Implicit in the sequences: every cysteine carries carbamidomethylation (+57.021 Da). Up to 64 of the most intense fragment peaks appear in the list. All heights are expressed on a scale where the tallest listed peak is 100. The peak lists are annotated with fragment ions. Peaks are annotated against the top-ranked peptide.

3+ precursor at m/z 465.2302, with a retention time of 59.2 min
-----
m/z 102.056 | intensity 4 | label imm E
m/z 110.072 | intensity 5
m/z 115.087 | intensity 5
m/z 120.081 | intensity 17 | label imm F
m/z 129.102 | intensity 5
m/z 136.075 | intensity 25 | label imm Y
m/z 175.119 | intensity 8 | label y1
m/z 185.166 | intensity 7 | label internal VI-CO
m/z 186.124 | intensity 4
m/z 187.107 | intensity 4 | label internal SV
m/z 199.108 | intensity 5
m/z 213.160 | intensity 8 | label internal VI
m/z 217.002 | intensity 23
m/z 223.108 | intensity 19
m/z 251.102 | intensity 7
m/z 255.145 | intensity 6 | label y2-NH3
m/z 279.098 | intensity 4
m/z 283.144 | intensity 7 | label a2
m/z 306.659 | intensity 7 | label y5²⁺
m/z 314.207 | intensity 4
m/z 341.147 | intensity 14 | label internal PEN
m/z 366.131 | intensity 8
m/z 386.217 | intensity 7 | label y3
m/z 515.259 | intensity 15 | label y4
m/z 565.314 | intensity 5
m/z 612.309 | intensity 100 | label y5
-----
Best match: YFDGSVIPENPR 0.90
Elemental formula: C63H92N16O20
Error: +1.0 ppm
Explained intensity: 71%
Neutral mass: 1392.669 Da

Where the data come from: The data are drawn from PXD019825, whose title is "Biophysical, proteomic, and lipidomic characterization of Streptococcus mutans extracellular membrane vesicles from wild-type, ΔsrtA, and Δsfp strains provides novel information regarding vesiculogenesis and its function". Sample: Streptococcus mutans serotype C. Recorded for this sample: material: cytoplasmic membrane; medium: Terleckyj defined medium; genotype: sfp deletion. Proteolysis: trypsin. Which instrument? Q Exactive HF.